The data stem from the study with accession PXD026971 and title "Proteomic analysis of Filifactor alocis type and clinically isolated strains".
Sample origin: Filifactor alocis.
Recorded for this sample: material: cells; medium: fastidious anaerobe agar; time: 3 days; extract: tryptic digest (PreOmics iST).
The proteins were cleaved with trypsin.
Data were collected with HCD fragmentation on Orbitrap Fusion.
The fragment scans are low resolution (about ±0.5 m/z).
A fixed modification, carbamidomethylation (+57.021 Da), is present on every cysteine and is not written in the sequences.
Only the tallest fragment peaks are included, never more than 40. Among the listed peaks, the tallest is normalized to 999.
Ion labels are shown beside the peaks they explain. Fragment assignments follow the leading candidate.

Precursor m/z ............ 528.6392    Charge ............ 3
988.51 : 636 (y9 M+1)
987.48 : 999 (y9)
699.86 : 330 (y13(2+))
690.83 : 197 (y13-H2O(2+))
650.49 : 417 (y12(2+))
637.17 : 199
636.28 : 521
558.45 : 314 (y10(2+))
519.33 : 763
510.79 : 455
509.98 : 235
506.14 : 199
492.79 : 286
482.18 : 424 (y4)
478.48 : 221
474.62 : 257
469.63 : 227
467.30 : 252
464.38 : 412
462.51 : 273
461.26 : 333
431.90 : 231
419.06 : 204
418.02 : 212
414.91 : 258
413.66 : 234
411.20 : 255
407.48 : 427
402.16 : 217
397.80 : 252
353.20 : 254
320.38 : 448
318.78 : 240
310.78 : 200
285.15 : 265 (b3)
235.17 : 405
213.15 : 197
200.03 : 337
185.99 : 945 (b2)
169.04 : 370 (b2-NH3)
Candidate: GQVLAKPGTIHPHTK
Confidence: 90%
Other contenders: n/a
PTMs: none; Monoisotopic mass: 1582.8944 Da; Precursor error: +0.9 ppm; Backbone bonds with an ion: 5 of 14; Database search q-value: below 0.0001; Source protein: Elongation factor Tu (tuf, E8RK92); Residues: 293-307; Species: Filifactor alocis; Order not fixed by the main ion series: G1-Q2, L4-A5, P7-H11, P12-K15